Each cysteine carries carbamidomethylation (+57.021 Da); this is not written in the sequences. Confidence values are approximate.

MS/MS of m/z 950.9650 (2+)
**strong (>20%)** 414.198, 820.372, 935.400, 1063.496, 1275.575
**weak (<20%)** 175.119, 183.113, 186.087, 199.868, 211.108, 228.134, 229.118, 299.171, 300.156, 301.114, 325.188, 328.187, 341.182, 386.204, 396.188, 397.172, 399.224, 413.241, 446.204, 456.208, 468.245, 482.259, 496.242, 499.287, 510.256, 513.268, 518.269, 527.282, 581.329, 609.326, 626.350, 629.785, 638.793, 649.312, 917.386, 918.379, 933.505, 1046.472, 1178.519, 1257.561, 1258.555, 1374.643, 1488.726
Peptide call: LNADIVPDKN(deam)GNMTQNR [0.98]
Mods: deamidation on N10
Theoretical neutral mass: 1899.9109 Da
Error: +2.4 ppm
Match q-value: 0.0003
Observed mass: 1899.915 Da
Peak labels: 175.119: y1, 186.087: internal NA, 211.108: b2-NH3, 228.134: b2, 229.118: internal DI, 299.171: b3, 300.156: internal ADI, 301.114: internal NAD, 328.187: internal DIV, 341.182: internal PDK, 386.204: a4, 396.188: b4-H2O, 397.172: b4-NH3, 399.224: internal ADIV, 414.198: b4, 456.208: internal PDKN(deam), 499.287: a5, 510.256: b5-NH3, 518.269: y4, 527.282: b5, 609.326: b6-NH3, 626.350: b6, 649.312: y5, 820.372: y7, 917.386: y8-H2O, 918.379: y8-NH3, 935.400: y8, 1046.472: y9-NH3, 1063.496: y9, 1178.519: y10, 1257.561: y11-H2O, 1258.555: y11-NH3, 1275.575: y11, 1374.643: y12

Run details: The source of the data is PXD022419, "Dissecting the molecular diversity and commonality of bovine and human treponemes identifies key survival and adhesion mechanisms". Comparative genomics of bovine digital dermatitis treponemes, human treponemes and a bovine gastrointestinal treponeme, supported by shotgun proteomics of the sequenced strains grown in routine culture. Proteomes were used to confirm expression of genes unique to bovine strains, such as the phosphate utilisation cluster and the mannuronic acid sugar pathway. The sample: organism: Treponema phagedenis; material: cell pellet. Protease for the digest: trypsin. Measurements were performed with Q Exactive as the instrument.